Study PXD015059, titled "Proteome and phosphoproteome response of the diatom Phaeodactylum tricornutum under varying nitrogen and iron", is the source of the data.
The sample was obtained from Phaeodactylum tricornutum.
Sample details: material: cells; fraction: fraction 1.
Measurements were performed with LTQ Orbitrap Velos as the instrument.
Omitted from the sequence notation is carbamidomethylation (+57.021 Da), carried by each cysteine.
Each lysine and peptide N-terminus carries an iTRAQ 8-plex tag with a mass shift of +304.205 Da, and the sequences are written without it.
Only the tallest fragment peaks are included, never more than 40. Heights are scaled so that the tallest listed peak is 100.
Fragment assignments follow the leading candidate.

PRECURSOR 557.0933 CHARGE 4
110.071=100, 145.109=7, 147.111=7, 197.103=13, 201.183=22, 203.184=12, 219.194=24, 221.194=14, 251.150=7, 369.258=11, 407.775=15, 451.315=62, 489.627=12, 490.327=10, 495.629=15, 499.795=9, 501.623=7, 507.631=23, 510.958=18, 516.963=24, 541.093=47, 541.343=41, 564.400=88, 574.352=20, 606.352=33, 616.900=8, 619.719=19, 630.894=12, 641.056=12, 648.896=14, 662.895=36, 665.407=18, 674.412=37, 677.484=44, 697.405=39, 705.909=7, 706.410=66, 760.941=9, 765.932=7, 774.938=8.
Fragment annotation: 110.071: immonium H, 564.400: y2, 706.410: b9^2, 451.315: y1, 541.093: precursor-CH4SO^4, 677.484: y3, 541.343: precursor-CH4SO^4 13C, 697.405: b9-H2O^2, 662.895: b8^2, 606.352: b7^2, 516.963: b10^3, 407.775: y4^2, 369.258: b1^2, 499.795: b4^2, 774.938: b10^2, 765.932: b10-H2O^2, 251.150: internal HL
Interpretation: KGGM(+15.99)VGGISHLLK [99%]
Elemental formula: C78[13C]21H173N26[15N]3O25S | Calculated monoisotopic mass: 2224.3494 Da | Precursor mass error: -2.4 ppm | Matched intensity: 65% | Neutral mass: 2224.344 Da